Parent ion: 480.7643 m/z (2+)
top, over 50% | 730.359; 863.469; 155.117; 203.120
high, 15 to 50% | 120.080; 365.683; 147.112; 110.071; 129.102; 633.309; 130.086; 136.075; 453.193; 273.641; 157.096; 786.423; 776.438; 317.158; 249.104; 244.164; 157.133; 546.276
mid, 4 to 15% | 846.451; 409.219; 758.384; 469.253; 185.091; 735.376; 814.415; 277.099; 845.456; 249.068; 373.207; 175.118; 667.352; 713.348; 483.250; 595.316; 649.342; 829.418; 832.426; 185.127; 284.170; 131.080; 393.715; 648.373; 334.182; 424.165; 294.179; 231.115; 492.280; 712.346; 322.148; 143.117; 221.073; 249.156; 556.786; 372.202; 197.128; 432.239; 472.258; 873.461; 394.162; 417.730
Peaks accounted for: 120.080 imm(F), 129.102 y1-H2O, 130.086 y1-NH3, 147.112 y1, 157.096 a2, 185.091 b2, 294.179 y2, 334.182 b6²⁺, 432.239 y7²⁺, 469.253 b4, 492.280 y4, 648.373 y5, 649.342 b6-H2O, 667.352 b6, 776.438 y6, 786.423 a7, 814.415 b7, 845.456 y7-H2O, 846.451 y7-NH3, 863.469 y7
Candidate sequences:
1. PSQRPTFK (almost certain, 99%)
Mods: none | Chemical formula: C43H69N13O12 | Monoisotopic mass: 959.5189 Da | Precursor mass error: -5.0 ppm | Intensity explained: 36% | Cleavages seen: 6 of 7 | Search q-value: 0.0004 | Observed mass: 959.514 Da | Order taken from the database: P5-T6

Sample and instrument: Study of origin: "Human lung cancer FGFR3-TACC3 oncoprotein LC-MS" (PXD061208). Sample from Homo sapiens. The sample: strain: A549; material: cell lysate immunoprecipitate; genotype: FGFR3 overexpression; extract: anti-FLAG immunoprecipitation. Digestion of the proteins employed trypsin. Fragment spectra were generated by HCD and measured on Orbitrap Exploris 480.